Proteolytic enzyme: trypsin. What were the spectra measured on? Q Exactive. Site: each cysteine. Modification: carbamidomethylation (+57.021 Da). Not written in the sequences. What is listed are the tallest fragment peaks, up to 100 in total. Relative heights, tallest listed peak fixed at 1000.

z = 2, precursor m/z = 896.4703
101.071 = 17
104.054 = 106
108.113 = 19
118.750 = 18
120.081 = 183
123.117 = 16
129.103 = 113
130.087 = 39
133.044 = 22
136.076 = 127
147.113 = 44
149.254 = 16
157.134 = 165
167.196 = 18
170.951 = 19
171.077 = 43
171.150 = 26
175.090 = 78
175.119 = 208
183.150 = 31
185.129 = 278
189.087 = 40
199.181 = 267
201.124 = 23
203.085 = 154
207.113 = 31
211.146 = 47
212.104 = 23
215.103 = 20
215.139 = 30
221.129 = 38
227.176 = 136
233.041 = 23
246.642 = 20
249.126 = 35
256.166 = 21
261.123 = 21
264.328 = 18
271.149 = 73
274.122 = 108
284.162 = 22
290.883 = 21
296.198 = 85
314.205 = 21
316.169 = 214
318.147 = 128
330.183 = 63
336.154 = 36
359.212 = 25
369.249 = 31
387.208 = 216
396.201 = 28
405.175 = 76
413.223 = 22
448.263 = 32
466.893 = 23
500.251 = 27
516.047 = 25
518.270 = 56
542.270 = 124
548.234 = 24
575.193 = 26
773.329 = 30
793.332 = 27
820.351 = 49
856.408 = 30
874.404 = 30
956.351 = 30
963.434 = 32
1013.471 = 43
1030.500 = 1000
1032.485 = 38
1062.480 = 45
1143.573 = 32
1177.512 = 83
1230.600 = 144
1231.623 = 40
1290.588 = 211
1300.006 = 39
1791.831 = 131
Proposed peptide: LISTFSIPLYDETHR
ID confidence: 99%
Calculated mass: 1790.9203 Da; Matched intensity: 43%; Cleavages seen: 9 of 14; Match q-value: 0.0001; Protein: Methyl-accepting chemotaxis protein (HMPREF9195_00557, A0AA87TFQ9)
Marked peaks: 175.119 y1 +R, 413.223 y3 +TH, 542.270 y4 +E, 820.351 y6 +YD, 1030.500 y8 +PL, 1143.573 y9 +I, 1230.600 y10 +S, 227.176 b2 +LI, 314.205 b3 +S, 396.201 y3-NH3, 1013.471 y8-NH3, 296.198 b3-H2O, 199.181 a2, 171.077 int ST-H2O, 189.087 int ST, 201.124 int IS, 336.154 int STF, 120.081 imm(F), 136.076 imm(Y)